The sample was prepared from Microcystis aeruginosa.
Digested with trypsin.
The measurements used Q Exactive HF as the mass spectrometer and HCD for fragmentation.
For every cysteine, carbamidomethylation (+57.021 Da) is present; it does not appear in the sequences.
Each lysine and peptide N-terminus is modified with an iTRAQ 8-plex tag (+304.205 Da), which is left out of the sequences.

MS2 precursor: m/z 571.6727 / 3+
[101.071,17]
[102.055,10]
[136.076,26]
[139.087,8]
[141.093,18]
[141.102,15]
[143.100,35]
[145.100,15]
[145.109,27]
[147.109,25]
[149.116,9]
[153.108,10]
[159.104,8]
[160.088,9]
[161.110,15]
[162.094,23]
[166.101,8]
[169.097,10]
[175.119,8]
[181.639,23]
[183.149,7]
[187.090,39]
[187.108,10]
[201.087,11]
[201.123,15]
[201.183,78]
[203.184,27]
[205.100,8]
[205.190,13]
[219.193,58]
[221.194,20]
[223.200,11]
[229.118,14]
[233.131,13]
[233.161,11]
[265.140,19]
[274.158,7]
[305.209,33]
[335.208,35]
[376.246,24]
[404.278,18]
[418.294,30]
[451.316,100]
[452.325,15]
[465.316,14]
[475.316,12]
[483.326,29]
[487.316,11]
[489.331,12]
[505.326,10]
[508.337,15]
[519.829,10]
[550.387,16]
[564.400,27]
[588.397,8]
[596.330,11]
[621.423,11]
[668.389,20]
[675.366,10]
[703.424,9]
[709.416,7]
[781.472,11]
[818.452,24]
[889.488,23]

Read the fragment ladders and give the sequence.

Given a precursor m/z of 571.6727 and a charge of 3+, the neutral mass equals 1711.996 Da.

b series, N-terminal residue first, counted from a proton (1.007):
b1 418.294: +417.287 = L/I with the terminal +304.21
b2 475.316: +57.022 = G
b3 588.397: +113.081 = L/I
b4 703.424: +115.027 = D
b5 818.452: +115.028 = D
b6 889.488: +71.036 = A
Going from the last b ion to the whole peptide (MH+ minus water): 805.50 = an unassigned stretch

So far the sequence reads LGLDDA[805.50], with masses in place of the unread parts. L stands for leucine or isoleucine, which have the same mass.

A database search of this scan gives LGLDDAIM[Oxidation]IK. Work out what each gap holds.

805.50 Da is IM[Oxidation]IK[iTRAQ8plex], whose residues add up to 805.504.
The whole peptide comes to 1712.000 Da, against 1711.996 measured.

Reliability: firm
Marked peaks: 305.209 intact tag; 418.294 b1+; 451.316 y1+; 475.316 b2+; 564.400 y2+; 588.397 b3+; 703.424 b4+; 818.452 b5+; 889.488 b6+